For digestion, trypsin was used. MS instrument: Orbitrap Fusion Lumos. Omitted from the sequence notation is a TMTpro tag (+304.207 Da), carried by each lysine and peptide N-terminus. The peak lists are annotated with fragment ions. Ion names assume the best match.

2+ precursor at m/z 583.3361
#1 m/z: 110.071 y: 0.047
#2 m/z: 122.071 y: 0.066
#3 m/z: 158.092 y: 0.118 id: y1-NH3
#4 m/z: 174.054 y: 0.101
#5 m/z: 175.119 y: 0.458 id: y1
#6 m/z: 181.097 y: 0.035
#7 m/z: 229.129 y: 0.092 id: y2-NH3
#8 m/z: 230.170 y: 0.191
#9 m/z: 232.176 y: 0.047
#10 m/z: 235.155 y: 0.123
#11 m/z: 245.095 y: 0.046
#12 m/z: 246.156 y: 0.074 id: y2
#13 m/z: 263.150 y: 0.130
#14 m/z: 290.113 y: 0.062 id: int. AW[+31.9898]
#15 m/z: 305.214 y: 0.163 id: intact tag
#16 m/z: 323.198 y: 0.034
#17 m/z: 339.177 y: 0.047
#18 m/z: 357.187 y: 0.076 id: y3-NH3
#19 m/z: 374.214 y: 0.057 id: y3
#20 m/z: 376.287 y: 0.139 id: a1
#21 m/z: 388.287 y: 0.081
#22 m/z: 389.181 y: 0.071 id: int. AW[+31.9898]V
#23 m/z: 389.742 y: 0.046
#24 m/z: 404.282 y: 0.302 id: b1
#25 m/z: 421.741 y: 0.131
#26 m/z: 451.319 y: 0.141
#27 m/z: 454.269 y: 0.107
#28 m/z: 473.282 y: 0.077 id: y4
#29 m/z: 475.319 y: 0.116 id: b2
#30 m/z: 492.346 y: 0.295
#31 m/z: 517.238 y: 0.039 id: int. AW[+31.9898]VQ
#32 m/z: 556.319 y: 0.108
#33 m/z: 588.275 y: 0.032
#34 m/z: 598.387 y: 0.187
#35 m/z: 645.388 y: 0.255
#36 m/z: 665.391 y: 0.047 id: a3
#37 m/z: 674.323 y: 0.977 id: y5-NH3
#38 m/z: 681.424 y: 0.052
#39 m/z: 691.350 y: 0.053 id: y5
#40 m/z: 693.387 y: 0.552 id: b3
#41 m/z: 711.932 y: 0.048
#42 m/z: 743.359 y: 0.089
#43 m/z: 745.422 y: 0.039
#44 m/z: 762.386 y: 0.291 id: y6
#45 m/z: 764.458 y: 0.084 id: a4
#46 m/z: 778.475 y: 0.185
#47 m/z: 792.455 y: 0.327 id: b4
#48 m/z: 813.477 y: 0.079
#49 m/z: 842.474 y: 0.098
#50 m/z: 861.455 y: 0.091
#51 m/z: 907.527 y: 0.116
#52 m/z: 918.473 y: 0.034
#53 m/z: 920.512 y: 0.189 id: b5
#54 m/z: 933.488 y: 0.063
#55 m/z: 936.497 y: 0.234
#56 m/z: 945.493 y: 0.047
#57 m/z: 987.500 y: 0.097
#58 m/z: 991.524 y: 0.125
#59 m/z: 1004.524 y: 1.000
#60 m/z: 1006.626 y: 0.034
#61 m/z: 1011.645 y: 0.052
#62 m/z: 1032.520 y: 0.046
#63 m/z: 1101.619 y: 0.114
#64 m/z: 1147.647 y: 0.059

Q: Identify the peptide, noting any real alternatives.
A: VAW[+31.9898]VQAR (very likely, 90%)

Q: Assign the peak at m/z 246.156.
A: The peak at m/z 246.156 is assigned to y2, which represents the last 2 residues (AR), charge 1+.

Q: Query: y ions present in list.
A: y1, y2, y3, y4, y5 and y6.

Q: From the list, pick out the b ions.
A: b1, b2, b3, b4 and b5.

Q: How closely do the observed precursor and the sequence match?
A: The calculated m/z equals 583.3361; accordingly, the error equals 0.0 ppm.